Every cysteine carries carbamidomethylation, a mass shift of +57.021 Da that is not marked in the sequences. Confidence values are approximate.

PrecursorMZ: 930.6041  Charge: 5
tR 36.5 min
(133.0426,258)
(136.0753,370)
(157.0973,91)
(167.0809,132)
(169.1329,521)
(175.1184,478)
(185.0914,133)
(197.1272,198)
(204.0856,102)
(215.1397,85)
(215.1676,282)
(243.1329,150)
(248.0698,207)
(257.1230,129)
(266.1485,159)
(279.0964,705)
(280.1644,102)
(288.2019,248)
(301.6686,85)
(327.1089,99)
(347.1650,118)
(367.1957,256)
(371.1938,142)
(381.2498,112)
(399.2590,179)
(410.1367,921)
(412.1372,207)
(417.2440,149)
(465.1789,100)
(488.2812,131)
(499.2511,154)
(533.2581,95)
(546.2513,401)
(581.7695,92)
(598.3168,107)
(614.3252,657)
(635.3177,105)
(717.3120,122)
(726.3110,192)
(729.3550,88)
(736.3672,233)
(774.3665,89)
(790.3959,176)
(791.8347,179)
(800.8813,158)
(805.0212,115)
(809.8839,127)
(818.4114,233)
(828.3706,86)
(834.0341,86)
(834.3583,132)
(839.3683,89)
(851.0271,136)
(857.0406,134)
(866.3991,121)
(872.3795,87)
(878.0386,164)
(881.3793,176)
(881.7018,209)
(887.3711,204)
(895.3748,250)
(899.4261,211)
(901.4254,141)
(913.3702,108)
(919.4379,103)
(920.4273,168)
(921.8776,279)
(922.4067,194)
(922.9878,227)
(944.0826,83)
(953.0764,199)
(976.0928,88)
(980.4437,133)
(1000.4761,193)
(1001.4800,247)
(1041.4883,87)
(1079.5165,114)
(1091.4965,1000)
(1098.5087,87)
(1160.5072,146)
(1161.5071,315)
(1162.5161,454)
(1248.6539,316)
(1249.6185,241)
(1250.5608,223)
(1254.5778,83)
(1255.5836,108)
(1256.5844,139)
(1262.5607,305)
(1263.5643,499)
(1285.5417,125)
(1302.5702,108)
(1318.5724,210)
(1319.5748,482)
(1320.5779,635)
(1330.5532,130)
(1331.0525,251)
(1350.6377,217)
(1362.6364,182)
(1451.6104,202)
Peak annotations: none
Best candidate: unassigned
Measured neutral mass: 4647.984 Da

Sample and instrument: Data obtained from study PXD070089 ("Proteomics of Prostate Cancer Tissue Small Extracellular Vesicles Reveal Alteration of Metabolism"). Species sampled: Mus musculus. Experimental condition: material: prostate tissue small extracellular vesicles; extract: ultracentrifugation with iodixanol density cushion. Proteolytic enzyme: trypsin. Instrument: Q Exactive HF; fragmentation: HCD.